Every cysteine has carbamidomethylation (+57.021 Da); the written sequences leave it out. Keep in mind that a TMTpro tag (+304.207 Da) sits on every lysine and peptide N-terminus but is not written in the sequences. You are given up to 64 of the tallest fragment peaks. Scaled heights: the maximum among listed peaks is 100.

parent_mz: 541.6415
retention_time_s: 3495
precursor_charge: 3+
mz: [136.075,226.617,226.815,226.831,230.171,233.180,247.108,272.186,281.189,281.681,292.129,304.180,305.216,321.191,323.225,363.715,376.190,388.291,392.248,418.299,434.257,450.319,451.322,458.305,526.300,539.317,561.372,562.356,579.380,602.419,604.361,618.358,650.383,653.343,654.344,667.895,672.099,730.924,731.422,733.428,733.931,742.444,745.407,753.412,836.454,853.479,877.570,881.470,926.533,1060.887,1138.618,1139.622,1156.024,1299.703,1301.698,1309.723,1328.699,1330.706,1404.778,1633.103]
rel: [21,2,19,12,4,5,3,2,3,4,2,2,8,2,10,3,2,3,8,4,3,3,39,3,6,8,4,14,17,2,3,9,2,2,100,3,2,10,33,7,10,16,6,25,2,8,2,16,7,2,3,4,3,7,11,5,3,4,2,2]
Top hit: SFDVQYQK (99%)
Elemental formula: C62[13C]14H117N13[15N]4O21; Intensity explained: 55%; Backbone bonds with an ion: 7 of 7; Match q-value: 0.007; Protein: Adventurous gliding motility protein U (Bd2374, Q6MKL4); Observed mass: 1621.903 Da
Peak labels: {"451.322": "y1", "579.380": "y2", "742.444": "y3", "392.248": "b1", "539.317": "b2", "654.344": "b3", "753.412": "b4", "881.470": "b5", "561.372": "y2-H2O", "562.356": "y2-NH3", "281.681": "y2-NH3++", "853.479": "y4-NH3", "292.129": "internal-QY", "136.075": "imm Y", "305.216": "whole tag"}

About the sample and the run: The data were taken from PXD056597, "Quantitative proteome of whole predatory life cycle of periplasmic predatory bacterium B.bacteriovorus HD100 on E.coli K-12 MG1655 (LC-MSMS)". Sample: Bdellovibrio bacteriovorus HD100. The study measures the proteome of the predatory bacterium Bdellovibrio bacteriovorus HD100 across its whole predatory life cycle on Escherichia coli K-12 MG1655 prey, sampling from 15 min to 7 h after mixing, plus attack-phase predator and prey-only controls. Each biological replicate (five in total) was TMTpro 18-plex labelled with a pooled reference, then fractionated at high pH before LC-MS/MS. Sample conditions: strain: HD100 and K-12 MG1655; material: cell pellet; genotype: wild type; medium: Ca/HEPES buffer. Protein digestion was performed with trypsin. Measurements were performed with Orbitrap Fusion Lumos as the instrument.